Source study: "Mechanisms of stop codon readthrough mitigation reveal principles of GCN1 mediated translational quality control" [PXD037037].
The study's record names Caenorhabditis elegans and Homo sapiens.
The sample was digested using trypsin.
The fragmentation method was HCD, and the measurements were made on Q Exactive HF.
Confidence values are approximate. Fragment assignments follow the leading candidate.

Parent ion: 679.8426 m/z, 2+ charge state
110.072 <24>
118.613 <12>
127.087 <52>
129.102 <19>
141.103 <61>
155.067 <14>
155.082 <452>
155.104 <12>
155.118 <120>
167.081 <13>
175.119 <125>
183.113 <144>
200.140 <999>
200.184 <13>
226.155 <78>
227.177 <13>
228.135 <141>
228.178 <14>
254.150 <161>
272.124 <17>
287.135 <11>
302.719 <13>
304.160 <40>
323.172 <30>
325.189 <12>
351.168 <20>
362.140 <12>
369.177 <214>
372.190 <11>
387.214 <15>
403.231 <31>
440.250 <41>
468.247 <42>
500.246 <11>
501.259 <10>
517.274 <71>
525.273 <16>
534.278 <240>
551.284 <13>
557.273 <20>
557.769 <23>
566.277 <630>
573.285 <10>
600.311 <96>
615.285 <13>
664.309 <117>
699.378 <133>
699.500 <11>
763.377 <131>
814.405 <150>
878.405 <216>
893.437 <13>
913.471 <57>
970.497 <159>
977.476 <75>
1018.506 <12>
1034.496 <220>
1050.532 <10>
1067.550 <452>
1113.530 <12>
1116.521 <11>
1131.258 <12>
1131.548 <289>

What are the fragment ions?
y1 +R 175.119; y2 +E 304.160; y3 +V 403.231; y4 +N 517.274; y5 +M[Oxidation] 664.309; y6 +V 763.377; y7 +D 878.405; y8 +V 977.476; y9 +G 1034.496; y10 +P 1131.548; y10^2+ 566.277; b2 +NI 228.135; b3 +P 325.189; y2-NH3 287.135; y4-NH3 500.246; y5-CH4SO 600.311; y6-CH4SO 699.378; y7-CH4SO 814.405; y8-CH4SO 913.471; y9-CH4SO 970.497; y10-CH4SO 1067.550; y10-H2O 1113.530; y10-CH4SO^2+ 534.278; y10-H2O^2+ 557.273; y10-NH3^2+ 557.769; a2 200.140; int. PG-CO 127.087; int. PG 155.082; int. PGV 254.150; int. GVD 272.124; int. DVM[Oxidation] 362.140; int. PGVD 369.177; int. PGVDV 468.247; int. PGVDVM[Oxidation] 615.285

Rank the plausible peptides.
- NIPGVDVM[Oxidation]NVER (very high)

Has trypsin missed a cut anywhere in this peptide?
No site was missed.

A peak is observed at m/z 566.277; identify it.
The ion y10^2+ gives the peak at m/z 566.277; it corresponds to the last 10 residues (PGVDVMNVER), charge 2+.